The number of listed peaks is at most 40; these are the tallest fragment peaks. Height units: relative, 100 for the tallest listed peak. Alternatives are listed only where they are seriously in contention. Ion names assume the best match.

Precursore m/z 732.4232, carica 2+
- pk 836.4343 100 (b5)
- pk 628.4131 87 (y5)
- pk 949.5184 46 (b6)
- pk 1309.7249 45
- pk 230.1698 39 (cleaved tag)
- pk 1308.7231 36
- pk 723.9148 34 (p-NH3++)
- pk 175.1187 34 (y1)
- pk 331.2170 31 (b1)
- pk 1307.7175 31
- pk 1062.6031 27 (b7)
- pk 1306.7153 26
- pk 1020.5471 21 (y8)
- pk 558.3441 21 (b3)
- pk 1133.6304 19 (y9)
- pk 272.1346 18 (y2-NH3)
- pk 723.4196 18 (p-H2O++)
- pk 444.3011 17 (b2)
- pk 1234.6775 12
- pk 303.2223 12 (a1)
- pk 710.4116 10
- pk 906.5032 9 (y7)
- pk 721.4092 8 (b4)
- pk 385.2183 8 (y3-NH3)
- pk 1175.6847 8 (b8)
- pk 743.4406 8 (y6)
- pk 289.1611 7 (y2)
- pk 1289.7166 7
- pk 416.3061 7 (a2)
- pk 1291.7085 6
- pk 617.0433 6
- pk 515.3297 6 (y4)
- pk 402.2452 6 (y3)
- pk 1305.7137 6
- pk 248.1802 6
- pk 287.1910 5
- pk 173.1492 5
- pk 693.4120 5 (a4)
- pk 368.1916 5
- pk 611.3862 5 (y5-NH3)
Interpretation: [TMT6plex]-TINYDLLLNR
Certainty: 99%
Next best: none found
Mods: a TMT 6/10/11-plex tag on the N-terminus
Molecular formula: C63[13C]4H111N16[15N]O19
Monoisotopic mass: 1462.8347 Da
Observed mass: 1462.832 Da
Residues the ladder does not order: none

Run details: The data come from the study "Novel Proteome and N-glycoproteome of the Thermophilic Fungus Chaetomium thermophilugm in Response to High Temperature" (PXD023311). Sample organism: Thermochaetoides thermophila. Enzyme: trypsin. Instrument: Q Exactive Plus; fragmentation: HCD.